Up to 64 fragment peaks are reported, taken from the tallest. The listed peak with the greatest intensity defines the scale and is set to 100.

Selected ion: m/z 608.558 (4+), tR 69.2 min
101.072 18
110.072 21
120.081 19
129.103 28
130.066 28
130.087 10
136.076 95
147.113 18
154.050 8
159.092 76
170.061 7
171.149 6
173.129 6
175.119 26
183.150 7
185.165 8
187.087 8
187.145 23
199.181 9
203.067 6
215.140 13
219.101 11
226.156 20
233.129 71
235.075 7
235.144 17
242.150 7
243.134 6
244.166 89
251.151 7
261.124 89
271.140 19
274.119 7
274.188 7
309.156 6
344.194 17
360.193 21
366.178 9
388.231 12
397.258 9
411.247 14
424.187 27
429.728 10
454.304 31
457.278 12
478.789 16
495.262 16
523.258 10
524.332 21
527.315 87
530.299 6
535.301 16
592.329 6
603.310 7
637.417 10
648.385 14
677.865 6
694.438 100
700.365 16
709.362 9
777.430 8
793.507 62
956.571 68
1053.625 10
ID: TK[GG]IQDWQSM[Oxidation]YQSTHIPIPK
Assignment confidence: fairly confident
Formula: C108H167N29O33S
Calculated mass: 2430.2002 Da
Explained intensity: 32%
Bonds covered: 8 of 18
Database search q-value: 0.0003
Protein match: WASH complex subunit 5 (WASHC5, Q12768)
Position in protein: 792-810
Taxon: Homo sapiens
Residues whose order the peaks leave open: T1-K2, Q4-D5, W6-Q7, S8-M9, Y10-I15, P16-I17
Fragment ions:
101.072: immonium Q
110.072: immonium H
129.103: y1-H2O+
130.087: y1-NH3+
136.076: immonium Y
147.113: y1+
159.092: immonium W
226.156: y2-H2O+
244.166: y2+
344.194: b2+
454.304: y4+
457.278: b3+
592.329: y10++
700.365: b5+
709.362: y12++
Likely also present: YPYVGILHVR/2 at m/z 608.85, with y1+ 175.119, b2+ 261.124, y2+ 274.188, y3+ 411.247, b3+ 424.187, b4+ 523.258, y4+ 524.332, y5+ 637.417, y6+ 694.438, y7+ 793.507, y8+ 956.571, y9+ 1053.625

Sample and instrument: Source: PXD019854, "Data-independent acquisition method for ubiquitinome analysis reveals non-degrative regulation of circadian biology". Species sampled: Homo sapiens. The digest was prepared with trypsin. MS instrument: Q Exactive | fragmentation: HCD.